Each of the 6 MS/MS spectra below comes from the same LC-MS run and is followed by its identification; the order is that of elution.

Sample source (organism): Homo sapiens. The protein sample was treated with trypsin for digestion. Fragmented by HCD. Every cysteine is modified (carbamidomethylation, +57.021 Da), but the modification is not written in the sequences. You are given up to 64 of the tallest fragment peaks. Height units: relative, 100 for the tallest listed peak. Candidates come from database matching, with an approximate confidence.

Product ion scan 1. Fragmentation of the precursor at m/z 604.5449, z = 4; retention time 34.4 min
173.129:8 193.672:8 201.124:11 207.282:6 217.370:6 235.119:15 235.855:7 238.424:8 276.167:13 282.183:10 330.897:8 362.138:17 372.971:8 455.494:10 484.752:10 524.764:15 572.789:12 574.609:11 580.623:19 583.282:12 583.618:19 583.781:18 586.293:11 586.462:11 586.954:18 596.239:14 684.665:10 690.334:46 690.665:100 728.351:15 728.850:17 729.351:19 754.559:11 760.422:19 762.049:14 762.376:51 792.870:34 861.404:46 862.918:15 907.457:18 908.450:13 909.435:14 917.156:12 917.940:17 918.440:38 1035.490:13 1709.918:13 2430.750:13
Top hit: MSKPHLHETEEQPYFRETR
Match probability: 90%
Backbone bonds with an ion: 8 of 18
Protein's organism: Homo sapiens
Assignments: y2 276.167; y7++ 484.752; y13+++ 574.609; y16+++ 690.334; y16+++ isotope 690.665; y11++ 728.351; y11++ isotope 728.850; y11++ 2nd isotope 729.351; y18+++ 762.049; y12++ 792.870; y13++ 861.404; y14-NH3++ 909.435; y14++ 917.940

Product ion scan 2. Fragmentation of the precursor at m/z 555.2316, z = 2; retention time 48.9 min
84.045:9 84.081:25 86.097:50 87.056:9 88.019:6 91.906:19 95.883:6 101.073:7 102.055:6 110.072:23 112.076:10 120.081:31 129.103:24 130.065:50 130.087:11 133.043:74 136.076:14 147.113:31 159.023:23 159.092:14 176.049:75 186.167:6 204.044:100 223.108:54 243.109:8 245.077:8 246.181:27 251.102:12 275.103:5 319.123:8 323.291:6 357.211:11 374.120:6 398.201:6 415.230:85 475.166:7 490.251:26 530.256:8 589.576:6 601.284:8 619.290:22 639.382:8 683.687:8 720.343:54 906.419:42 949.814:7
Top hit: (+43.01)-CWTEDEVK
Match probability: 99%
Backbone bonds with an ion: 6 of 7
Protein's organism: Homo sapiens
Assignments: immonium E-H2O 84.045; immonium K-NH3 84.081; immonium E 102.055; y1-H2O 129.103; y1-NH3 130.087; immonium C(cam) 133.043; y1 147.113; immonium W 159.092; a1 176.049; b1 204.044; y2 246.181; y3-H2O 357.211; EDE internal 374.120; TEDE internal 475.166; y4 490.251; y5-H2O 601.284; y5 619.290; y6 720.343; y7 906.419

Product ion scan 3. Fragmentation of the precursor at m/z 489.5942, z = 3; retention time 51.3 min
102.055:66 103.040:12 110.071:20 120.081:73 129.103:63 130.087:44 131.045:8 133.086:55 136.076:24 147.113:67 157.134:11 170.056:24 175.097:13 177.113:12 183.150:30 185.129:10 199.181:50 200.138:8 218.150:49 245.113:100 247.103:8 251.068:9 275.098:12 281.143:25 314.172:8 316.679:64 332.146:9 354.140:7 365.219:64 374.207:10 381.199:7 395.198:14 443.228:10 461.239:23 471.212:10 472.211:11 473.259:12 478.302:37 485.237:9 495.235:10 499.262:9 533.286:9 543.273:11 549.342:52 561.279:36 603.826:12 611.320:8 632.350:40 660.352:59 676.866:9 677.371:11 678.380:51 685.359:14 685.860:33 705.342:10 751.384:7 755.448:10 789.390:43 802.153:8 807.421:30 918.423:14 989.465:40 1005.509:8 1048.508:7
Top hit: PYRGSVEEALFAK
Match probability: 99%
Backbone bonds with an ion: 10 of 12
Assignments: immonium E 102.055; immonium F 120.081; y1-H2O 129.103; y1-NH3 130.087; immonium Y 136.076; y1 147.113; AL-CO internal 157.134; AL internal 185.129; y2-H2O 200.138; y2 218.150; b5++ 281.143; EAL internal 314.172; y3 365.219; b7++ 395.198; EALF internal 461.239; y4 478.302; b9++ 495.235; a5 533.286; b5-H2O 543.273; y5 549.342; b5 561.279; y11++ 603.826; a6 632.350; b6 660.352; y6 678.380; y12++ 685.359; b7 789.390; y7 807.421; b8 918.423; b9 989.465

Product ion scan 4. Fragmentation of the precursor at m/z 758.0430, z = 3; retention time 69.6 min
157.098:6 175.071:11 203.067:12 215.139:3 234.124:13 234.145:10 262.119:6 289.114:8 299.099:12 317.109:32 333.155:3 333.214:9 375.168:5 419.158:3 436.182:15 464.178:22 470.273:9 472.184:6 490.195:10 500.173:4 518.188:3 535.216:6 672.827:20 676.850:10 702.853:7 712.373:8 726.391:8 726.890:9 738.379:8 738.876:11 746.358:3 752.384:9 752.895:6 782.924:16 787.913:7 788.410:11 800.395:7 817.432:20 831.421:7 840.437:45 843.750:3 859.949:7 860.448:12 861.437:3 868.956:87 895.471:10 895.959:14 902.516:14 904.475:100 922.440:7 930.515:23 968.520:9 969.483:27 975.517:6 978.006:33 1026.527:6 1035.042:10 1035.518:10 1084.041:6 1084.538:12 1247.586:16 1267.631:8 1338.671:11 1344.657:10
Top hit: DSNFAGDLVRNLEGANQHVSK with an M+1 precursor
Match probability: 90%
Backbone bonds with an ion: 13 of 20
Protein's organism: Homo sapiens
Assignments: a2 175.071; b2 203.067; NF-CO internal 234.124; y2 234.145; NF internal 262.119; a3 289.114; b3-H2O 299.099; b3 317.109; NFA internal 333.155; y3 333.214; a4 436.182; b4 464.178; y4 470.273; b5-NH3 518.188; b5 535.216; y12++ 676.850; y6 712.373; y13++ 726.391; y13++ isotope 726.890; y14++ 782.924; y8 840.437; y16-H2O++ 859.949; y16-NH3++ 860.448; y16++ 868.956; y17-H2O++ 895.471; y17-NH3++ 895.959; y17++ 904.475; y9 969.483; y18++ 978.006; y19-NH3++ 1026.527; y19++ 1035.042

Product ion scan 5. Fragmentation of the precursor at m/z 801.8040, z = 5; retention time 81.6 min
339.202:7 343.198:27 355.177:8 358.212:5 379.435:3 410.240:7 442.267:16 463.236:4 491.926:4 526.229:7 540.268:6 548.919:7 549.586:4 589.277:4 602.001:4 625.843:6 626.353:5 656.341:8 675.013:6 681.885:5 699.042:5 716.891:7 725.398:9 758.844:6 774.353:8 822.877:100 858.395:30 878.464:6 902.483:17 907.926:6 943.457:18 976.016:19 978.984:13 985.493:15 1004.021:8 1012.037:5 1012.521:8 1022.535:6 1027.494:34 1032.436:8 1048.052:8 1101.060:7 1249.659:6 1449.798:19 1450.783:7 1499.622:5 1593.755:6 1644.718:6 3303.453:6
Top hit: PFLPGREPGANLLSPWAFPAAVAPPAGRPETTCDVCGK with an M+1 precursor
Match probability: 90%
Backbone bonds with an ion: 14 of 37
Protein's organism: Homo sapiens
Assignments: PAAV internal 339.202; PWA internal 355.177; b3 358.212; PAAVA internal 410.240; y4 463.236; y15+++ 548.919; b13++ 681.885; b14-NH3++ 716.891; b14++ 725.398; y14++ 774.353; y15++ 822.877; y16++ 858.395; b17++ 902.483; y17++ 907.926; y18++ 943.457; b18++ 976.016; y19++ 978.984; b10 1022.535; y20++ 1027.494; b12 1249.659; b14 1449.798; y15 1644.718

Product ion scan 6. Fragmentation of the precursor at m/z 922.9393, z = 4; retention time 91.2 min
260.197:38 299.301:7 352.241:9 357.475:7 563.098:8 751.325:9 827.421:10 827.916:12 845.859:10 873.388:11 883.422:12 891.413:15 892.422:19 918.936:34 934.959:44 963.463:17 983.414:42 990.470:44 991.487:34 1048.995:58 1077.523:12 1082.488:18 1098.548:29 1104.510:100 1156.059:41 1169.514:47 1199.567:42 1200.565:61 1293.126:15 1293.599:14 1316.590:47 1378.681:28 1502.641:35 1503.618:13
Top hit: ESCRIASSVNWSDVDLSQFQGLMESMRQADLK with an M+1 precursor
Match probability: 90%
Backbone bonds with an ion: 13 of 31
Protein's organism: Homo sapiens
Assignments: y2 260.197; y14++ 827.421; y14++ isotope 827.916; b8-H2O 873.388; b8 891.413; b8 isotope 892.422; y16++ 934.959; b9 990.470; y17++ 991.487; y18++ 1048.995; y9 1077.523; b19-H2O++ 1082.488; y19++ 1098.548; b10 1104.510; y20++ 1156.059; y21++ 1199.567; y12 1378.681